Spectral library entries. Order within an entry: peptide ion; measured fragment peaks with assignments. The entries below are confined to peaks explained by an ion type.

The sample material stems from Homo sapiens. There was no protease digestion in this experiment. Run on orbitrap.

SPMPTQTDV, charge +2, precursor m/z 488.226
118.086   10000 y1 / 157.097   5522 a2 / 167.082   1350 b2-H2O / 185.092   4585 b2
215.103   1127 y2-H2O / 233.113   4209 y2 / 298.123   1798 b3-H2O / 309.156   2255 internal-PTQ-H2O
316.133   2466 b3 / 327.167   3430 internal-PTQ / 413.186   1281 b4 / 428.214   1157 internal-PTQT
496.223   2632 b5-H2O / 514.234   2449 b5 / 543.238   1482 internal-PTQTD / 624.280   1247 b6-H2O
Assignment confidence: 99%

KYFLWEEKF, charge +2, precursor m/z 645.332
120.081   9212 imm F / 136.076   8393 imm Y / 159.092   10000 imm W / 166.086   2852 y1
264.171   1724 a2 / 274.155   2623 b2-H2O / 275.139   1639 b2-NH3 / 277.155   2014 y2-NH3
292.166   1951 b2 / 294.181   7832 y2 / 369.177   1578 internal-EEK-H2O / 387.187   1096 internal-EEK
405.213   1863 y3-H2O / 411.238   1383 a3 / 421.223   2792 b3-H2O / 422.207   1445 b3-NH3
423.224   3765 y3 / 429.213   2558 internal-LWE / 439.233   2944 b3 / 445.173   4039 internal-WEE
447.239   2257 internal-FLW / 524.323   1690 a4 / 534.256   1784 y4-H2O / 552.265   2605 y4
552.318   1737 b4 / 576.281   2987 internal-FLWE / 710.401   1150 a5 / 738.345   4956 y5
738.398   1454 b5 / 851.429   2474 y6 / 867.440   1603 b6 / 996.481   1064 b7
998.498   2000 y7 / 1161.565   968 y8
Assignment confidence: 99%

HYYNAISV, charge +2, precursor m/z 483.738
110.071   8711 imm H / 118.086   5525 y1 / 136.076   8994 imm Y / 187.108   1384 y2-H2O
205.118   8461 y2 / 273.135   5839 a2 / 301.130   8211 b2 / 446.182   4669 b3-H2O
464.192   3656 b3 / 512.214   1064 internal-YYNA / 550.242   844 a4 / 578.235   8583 b4
621.278   4958 a5 / 649.272   10000 b5
Assignment confidence: 99%

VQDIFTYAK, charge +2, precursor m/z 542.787
120.081   10000 imm F / 129.102   4766 y1-H2O / 136.076   5161 imm Y / 147.113   753 y1
201.124   641 y2-NH3 / 211.108   624 b2-NH3 / 218.150   432 y2 / 228.134   973 b2
343.162   1069 b3 / 381.213   666 y3 / 482.260   602 y4
Assignment confidence: 99%